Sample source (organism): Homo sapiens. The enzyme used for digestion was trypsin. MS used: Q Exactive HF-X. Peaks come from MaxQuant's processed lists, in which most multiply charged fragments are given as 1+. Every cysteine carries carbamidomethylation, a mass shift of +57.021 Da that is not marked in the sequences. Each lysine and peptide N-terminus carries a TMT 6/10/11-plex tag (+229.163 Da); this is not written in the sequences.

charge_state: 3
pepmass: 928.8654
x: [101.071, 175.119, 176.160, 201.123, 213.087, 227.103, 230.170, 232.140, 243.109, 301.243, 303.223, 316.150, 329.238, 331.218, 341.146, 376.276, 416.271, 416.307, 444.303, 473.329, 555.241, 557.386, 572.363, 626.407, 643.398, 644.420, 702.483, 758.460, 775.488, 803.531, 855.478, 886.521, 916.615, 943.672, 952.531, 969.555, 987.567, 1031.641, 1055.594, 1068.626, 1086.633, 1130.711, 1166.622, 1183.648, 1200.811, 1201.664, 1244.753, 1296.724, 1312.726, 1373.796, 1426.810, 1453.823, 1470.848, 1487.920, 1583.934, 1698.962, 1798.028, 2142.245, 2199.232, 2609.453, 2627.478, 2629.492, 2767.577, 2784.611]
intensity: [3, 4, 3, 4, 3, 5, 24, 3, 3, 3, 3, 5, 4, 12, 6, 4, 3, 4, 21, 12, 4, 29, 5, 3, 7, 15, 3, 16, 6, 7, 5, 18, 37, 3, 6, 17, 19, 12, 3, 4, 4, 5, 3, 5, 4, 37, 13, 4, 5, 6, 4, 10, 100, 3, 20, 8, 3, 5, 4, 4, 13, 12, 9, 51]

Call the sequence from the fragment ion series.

The precursor ion (m/z 928.8654, charge 3+) has a neutral mass of 2783.574 Da.

y ladder (C-terminus first), start = water + proton (19.018):
y1 175.119: +156.101 = R
y2 232.140: +57.021 = G
y4 702.483: +470.343 = a gap, perhaps K(+229.16) + L/I
y5 803.531: +101.048 = T
y6 916.615: +113.084 = L/I
y7 1031.641: +115.026 = D
y8 1130.711: +99.070 = V
y9 1244.753: +114.042 = N
y10 1373.796: +129.043 = E
y11 1470.848: +97.052 = P
y12 1583.934: +113.086 = L/I
y13 1698.962: +115.028 = D
y14 1798.028: +99.066 = V
Last y ion to whole peptide (MH+): 986.55 = a gap that this step does not resolve

The b series is read from the N-terminus and starts from a proton (1.007):
b1 331.218: +330.211 = T with the terminal +229.16
b2 444.303: +113.085 = L/I
b3 557.386: +113.083 = L/I
b4 644.420: +87.034 = S
b5 758.460: +114.040 = N
b6 886.521: +128.061 = Q
b7 987.567: +101.046 = T
b8 1086.633: +99.066 = V
b9 1201.664: +115.031 = D

Combined: TLLSNQTVDLPENVDLT<gap 470.343>GR. These steps give only the mass of each gap. Leu and Ile weigh the same, so both are written L.

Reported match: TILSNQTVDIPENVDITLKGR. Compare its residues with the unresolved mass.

LK[+229.1629] accounts for the 470.343 gap (calc. 470.342).
The peptide's calculated mass is 2783.580 Da.

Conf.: 99%
Labelled peaks: 175.119 -> y1 | 232.140 -> y2 | 702.483 -> y4 | 803.531 -> y5 | 916.615 -> y6 | 1031.641 -> y7 | 1130.711 -> y8 | 1244.753 -> y9 | 1373.796 -> y10 | 1470.848 -> y11 | 1583.934 -> y12 | 1698.962 -> y13 | 1798.028 -> y14 | 331.218 -> b1 | 444.303 -> b2 | 557.386 -> b3 | 644.420 -> b4 | 758.460 -> b5 | 886.521 -> b6 | 987.567 -> b7 | 1086.633 -> b8 | 1201.664 -> b9 | 1453.823 -> y11-NH3 | 626.407 -> b4-H2O | 969.555 -> b7-H2O | 1068.626 -> b8-H2O | 1183.648 -> b9-H2O | 303.223 -> a1 | 416.307 -> a2 | 201.123 -> int. LS | 227.103 -> int. PE | 243.109 -> int. NQ | 316.150 -> int. TVD | 341.146 -> int. PEN | 555.241 -> int. PENVD | 101.071 -> imm Q | 230.170 -> whole tag